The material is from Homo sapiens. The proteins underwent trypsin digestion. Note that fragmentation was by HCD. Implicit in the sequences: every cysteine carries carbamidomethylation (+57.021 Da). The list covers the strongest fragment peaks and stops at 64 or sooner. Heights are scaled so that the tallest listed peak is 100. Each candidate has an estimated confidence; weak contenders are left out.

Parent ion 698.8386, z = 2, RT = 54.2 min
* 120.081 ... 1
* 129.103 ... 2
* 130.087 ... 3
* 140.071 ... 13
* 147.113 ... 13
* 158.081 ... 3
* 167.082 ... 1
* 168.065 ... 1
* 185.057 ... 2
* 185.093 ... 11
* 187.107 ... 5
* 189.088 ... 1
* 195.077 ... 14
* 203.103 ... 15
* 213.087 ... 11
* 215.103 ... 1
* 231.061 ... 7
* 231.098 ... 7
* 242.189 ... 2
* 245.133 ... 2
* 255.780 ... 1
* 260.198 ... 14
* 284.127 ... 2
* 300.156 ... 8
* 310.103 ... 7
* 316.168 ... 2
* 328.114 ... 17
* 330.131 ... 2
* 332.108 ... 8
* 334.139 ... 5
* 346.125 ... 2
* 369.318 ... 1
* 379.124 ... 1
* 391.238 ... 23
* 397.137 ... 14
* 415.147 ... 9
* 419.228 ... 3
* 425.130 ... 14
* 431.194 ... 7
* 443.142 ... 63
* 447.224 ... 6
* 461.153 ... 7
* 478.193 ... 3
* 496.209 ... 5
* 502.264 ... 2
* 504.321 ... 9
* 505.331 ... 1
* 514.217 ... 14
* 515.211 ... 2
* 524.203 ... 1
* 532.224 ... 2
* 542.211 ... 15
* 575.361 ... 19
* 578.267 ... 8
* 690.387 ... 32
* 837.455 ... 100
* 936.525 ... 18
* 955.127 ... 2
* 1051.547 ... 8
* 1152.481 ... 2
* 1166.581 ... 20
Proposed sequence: ETDDVFDALMLK
Confidence: secure
Theoretical neutral mass: 1395.6592 Da; Observed mass: 1395.663 Da
Assignments:
mz,ion
120.081,imm(F)
129.103,y1-H2O
130.087,y1-NH3
147.113,y1
187.107,int DV-CO
203.103,a2
213.087,b2-H2O
215.103,int DV
231.061,int DD
231.098,b2
242.189,y2-H2O
245.133,int LM
260.198,y2
300.156,int DAL
316.168,int ALM
328.114,b3-H2O
330.131,int DDV
332.108,int TDD
334.139,int FDA
346.125,b3
391.238,y3
419.228,y7++
431.194,int DALM
443.142,b4-H2O
447.224,int FDAL
461.153,b4
504.321,y4
542.211,b5-H2O
575.361,y5
690.387,y6
837.455,y7
936.525,y8
1051.547,y9
1166.581,y10